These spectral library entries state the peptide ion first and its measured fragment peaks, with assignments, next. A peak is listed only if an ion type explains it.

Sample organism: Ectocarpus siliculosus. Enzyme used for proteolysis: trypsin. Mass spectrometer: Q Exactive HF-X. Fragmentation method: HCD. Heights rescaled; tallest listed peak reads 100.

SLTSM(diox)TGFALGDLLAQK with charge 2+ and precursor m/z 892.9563
129.103; 43 y1-H2O / 130.087; 19 y1-NH3
143.118; 9 internal LG-CO / 147.113; 36 y1
171.113; 16 internal LG / 173.129; 100 a2
185.129; 10 internal AL / 187.145; 11 internal LT-CO
197.129; 10 internal LT-H2O / 200.103; 10 internal AQ
201.124; 74 b2 / 215.139; 17 internal LT
229.119; 12 internal DL / 242.151; 11 internal ALG
251.070; 10 internal SM(diox) / 257.161; 14 y2-H2O
258.145; 19 y2-NH3 / 275.171; 22 y2
284.161; 11 b3-H2O / 286.141; 10 internal LGD
302.171; 20 b3 / 334.106; 24 internal TSM(diox)-H2O
346.209; 57 y3 / 352.119; 15 internal TSM(diox)
371.192; 12 b4-H2O / 459.295; 27 y4
534.226; 12 b5-H2O / 572.378; 23 y5
687.401; 11 y6 / 744.427; 80 y7
857.517; 49 y8 / 928.553; 58 y9
1075.625; 20 y10 / 1132.640; 44 y11
1233.682; 33 y12 / 1396.724; 16 y13
1483.747; 20 y14 / 1584.784; 9 y15
Confidence: 90%

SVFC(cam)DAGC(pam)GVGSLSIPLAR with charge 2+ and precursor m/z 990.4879
169.097; 11 b2-H2O / 175.119; 52 y1
187.107; 19 b2 / 456.293; 100 y4
656.410; 14 y6 / 913.550; 56 y9
1069.644; 29 y11 / 1243.675; 14 y12
1300.705; 32 y13 / 1371.723; 11 y14
1486.746; 12 y15
Confidence: 90%

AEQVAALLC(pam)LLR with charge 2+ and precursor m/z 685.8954
101.071; 48 immonium Q / 102.055; 12 immonium E
143.118; 7 internal VA-CO / 171.113; 8 internal VA
173.092; 29 a2 / 175.119; 31 y1
200.140; 17 internal QV-CO / 201.087; 34 b2
228.134; 14 internal QV / 240.097; 10 internal EQ-H2O
242.151; 6 internal VAA / 258.109; 13 internal EQ
288.204; 10 y2 / 329.146; 74 b3
401.287; 7 y3 / 428.215; 13 b4
499.247; 6 b5 / 575.334; 30 y4
683.370; 5 b7 / 688.417; 33 y5
801.505; 34 y6 / 872.545; 59 y7
943.576; 100 y8 / 1042.647; 37 y9
1170.698; 6 y10
Confidence: 90%

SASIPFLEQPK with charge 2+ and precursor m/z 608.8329
84.045; 17 immonium E-H2O / 84.082; 46 immonium K-NH3
86.097; 100 immonium L/I / 101.072; 14 immonium Q
102.056; 20 immonium E / 120.081; 85 immonium F
129.103; 37 y1-H2O / 130.087; 16 y1-NH3
131.082; 16 a2 / 147.113; 27 y1
159.077; 26 b2 / 227.140; 10 y2-NH3
228.099; 46 b3-H2O / 244.166; 12 y2
246.109; 34 b3 / 341.186; 11 b4-H2O
429.741; 23 y7++ / 615.311; 13 internal PFLEQ
858.475; 57 y7
Confidence: 99%